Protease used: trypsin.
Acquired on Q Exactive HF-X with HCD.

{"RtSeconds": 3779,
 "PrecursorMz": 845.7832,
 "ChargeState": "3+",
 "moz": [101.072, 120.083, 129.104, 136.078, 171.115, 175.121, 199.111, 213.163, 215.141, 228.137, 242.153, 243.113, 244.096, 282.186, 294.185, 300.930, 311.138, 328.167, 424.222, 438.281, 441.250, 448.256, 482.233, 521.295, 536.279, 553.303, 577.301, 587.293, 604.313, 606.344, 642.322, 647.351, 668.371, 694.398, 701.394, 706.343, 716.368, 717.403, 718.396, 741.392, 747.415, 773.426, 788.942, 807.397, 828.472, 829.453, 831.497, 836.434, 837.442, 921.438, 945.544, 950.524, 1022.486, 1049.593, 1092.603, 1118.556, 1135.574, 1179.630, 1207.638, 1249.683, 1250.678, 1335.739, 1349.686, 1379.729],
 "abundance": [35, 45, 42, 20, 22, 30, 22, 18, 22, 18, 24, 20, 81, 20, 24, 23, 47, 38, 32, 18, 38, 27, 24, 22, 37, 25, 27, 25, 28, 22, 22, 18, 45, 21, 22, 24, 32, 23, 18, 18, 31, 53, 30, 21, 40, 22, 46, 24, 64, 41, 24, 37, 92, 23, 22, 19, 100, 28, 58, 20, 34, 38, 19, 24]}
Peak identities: {"y1": 175.121, "y4": 448.256, "y5": 577.301, "y6": 706.343, "y7": 807.397, "y8": 921.438, "y9": 1022.486, "y10": 1135.574, "b3": 328.167, "b4": 441.250, "b5": 604.313, "b6": 717.403, "y10-NH3": 1118.556, "b3-NH3": 311.138, "b4-NH3": 424.222, "b5-NH3": 587.293, "a1": 101.072, "Imm-Y": 136.078}
Proposed peptide: QAQIYIQTLQNVLTNTEETATR
Probability: 99%
Other contenders: none
PTMs: none; Chemical formula: C108H179N31O39; Theoretical neutral mass: 2534.2976 Da; Share of listed intensity explained: 33%; Order not fixed by the main ion series: Q1-Q3, Q7-V12, T19-T21